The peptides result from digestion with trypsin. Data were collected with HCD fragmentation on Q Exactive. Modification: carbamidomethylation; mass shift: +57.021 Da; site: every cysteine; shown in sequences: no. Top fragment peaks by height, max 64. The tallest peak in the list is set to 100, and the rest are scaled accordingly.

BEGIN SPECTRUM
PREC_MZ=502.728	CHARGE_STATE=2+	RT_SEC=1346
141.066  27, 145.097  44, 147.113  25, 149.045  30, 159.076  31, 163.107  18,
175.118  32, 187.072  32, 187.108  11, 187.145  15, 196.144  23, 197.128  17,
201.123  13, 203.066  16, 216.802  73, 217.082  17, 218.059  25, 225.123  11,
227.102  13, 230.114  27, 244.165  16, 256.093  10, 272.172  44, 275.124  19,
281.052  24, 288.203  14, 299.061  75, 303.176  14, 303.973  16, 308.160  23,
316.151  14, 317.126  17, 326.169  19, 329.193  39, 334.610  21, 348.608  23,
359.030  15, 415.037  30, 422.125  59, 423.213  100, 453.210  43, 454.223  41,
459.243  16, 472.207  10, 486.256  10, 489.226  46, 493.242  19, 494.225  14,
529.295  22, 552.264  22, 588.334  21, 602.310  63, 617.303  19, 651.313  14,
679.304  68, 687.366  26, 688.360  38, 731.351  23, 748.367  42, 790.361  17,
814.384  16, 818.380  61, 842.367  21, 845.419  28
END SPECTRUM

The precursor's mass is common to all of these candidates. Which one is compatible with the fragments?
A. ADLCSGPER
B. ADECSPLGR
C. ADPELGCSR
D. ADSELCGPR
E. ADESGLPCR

Option D.

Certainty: 0.99
Matched peaks: 159.076 (a2) | 175.118 (y1) | 187.072 (b2) | 256.093 (b3-H2O) | 272.172 (y2) | 329.193 (y3) | 489.226 (y4) | 602.310 (y5) | 731.351 (y6) | 818.380 (y7)